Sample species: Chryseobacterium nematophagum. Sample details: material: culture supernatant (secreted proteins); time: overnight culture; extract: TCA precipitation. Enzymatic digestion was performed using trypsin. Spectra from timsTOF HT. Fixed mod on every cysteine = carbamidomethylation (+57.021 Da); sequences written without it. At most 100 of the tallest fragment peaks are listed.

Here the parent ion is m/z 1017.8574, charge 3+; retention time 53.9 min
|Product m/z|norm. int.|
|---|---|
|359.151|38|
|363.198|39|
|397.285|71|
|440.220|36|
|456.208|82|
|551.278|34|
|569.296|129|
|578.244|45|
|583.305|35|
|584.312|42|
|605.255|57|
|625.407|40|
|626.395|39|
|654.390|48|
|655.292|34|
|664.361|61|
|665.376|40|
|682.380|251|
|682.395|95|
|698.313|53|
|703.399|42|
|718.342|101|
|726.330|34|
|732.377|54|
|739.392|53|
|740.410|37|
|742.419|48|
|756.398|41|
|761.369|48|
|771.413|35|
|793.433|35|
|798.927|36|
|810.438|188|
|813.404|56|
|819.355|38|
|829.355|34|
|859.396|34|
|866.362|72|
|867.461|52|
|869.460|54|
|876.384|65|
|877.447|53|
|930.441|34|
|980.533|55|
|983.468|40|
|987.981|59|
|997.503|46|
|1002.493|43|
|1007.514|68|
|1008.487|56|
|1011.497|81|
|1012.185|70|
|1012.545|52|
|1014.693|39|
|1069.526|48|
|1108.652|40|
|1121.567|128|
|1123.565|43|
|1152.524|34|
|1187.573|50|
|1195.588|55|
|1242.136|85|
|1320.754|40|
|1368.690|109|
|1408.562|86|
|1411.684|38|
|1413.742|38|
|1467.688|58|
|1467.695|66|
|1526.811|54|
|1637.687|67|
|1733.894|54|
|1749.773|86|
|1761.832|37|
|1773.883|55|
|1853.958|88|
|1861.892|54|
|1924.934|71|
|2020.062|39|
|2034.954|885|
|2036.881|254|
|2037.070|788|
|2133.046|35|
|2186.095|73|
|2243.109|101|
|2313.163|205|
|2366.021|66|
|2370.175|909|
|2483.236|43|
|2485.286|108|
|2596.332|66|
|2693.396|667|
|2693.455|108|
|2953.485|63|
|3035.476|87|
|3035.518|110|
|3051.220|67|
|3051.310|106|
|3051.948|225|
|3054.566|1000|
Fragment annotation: 997.503 (y(9)+); 1368.690 (y(14)+); 1924.934 (y(19)+); 1121.567 (y(22)++ +GLF); 2313.163 (y(23)+ +A); 2370.175 (y(24)+ +G); 2483.236 (y(25)+ +I); 1242.136 (y(25)++); 2596.332 (y(26)+ +I); 2693.396 (y(27)+ +P); 359.151 (b(4)+); 456.208 (b(5)+ +P); 569.296 (b(6)+ +I); 682.380 (b(7)+ +I); 739.392 (b(8)+ +G); 810.438 (b(9)+ +A); 867.461 (b(10)+ +G); 980.533 (b(11)+ +L); 440.220 (y(8)-NH3++); 551.278 (b(6)-H2O+); 664.361 (b(7)-H2O+); 1195.588 (b(26)-NH3++); 1012.185 (parent-NH3+++)
Candidate: VGDSPIIGAGLFVDNEVGAATATGHGEEVIR (prob. 0.90)
PTMs: none
Elemental formula: C132H211N37O46
Error: +6.4 ppm
Share of listed intensity explained: 32%
Order not shown by the fragments: V1-S4, V13-V17, G18-A22, T23-R31